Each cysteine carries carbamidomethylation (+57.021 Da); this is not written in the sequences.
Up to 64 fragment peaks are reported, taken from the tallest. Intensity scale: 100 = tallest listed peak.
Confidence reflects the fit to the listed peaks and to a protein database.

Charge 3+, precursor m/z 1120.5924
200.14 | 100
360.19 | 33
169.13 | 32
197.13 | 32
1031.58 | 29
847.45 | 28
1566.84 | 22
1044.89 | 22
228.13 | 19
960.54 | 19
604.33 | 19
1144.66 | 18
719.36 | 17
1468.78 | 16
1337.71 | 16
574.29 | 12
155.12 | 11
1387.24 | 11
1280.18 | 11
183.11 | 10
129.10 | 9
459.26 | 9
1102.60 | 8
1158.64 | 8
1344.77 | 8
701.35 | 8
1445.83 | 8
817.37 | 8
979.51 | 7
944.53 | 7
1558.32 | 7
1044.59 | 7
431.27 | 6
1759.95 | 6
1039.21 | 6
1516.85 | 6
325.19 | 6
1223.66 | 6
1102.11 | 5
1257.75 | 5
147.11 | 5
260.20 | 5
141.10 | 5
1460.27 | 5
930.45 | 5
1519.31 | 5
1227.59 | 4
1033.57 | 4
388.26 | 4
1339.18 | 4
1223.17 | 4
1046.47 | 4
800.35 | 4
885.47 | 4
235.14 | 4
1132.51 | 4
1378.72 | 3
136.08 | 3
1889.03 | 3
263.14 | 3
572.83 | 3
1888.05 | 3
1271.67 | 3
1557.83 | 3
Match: NIPVYVDNELDSIKNEATSLLAIKDSEQLK, probability 0.99
Monoisotopic mass: 3358.7508 Da
Order not fixed by the main ion series: N1-I2, S12-I13, N15-E16, S26-E27
Assigned peaks: 200.14 [a2] | 360.19 [internal PVY] | 169.13 [internal PV-CO] | 197.13 [internal PV] | 1031.58 [y9] | 847.45 [y7] | 1566.84 [y28++] | 1044.89 [y28+++] | 228.13 [b2] | 960.54 [y8] | 604.33 [y5] | 1144.66 [y10] | 719.36 [y6] | 1468.78 [y26++] | 1337.71 [y24++] | 574.29 [internal PVYVD] | 1387.24 [y25++] | 1280.18 [y23++] | 129.10 [y1-H2O] | 459.26 [internal PVYV] | 1158.64 [y21++] | 1344.77 [y12] | 701.35 [y6-H2O] | 1445.83 [y13] | 944.53 [y17++] | 1558.32 [y28-NH3++] | 1044.59 [y19++] | 1759.95 [y16] | 1516.85 [y14] | 325.19 [b3] | 1102.11 [y20++] | 1257.75 [y11] | 147.11 [y1] | 260.20 [y2] | 1460.27 [y26-NH3++] | 388.26 [y3] | 1223.17 [y22++] | 235.14 [internal VY-CO] | 1378.72 [b25++] | 136.08 [Y immonium] | 263.14 [internal VY] | 572.83 [y10++] | 1888.05 [y17] | 1271.67 [y23-NH3++] | 1557.83 [y28-H2O++]

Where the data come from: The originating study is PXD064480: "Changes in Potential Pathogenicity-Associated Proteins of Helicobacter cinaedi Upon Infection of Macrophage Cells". Organism of origin: Helicobacter cinaedi CCUG 18818 = ATCC BAA-847. Bacterial cells lysed in SDS/urea, reduced with DTT, alkylated with iodoacetamide, trypsin digested, StageTip desalted; nanoLC on 50 cm C18 column, Q Exactive HF-X DDA top-15 HCD; Mascot and X! Tandem search. enzyme=trypsin.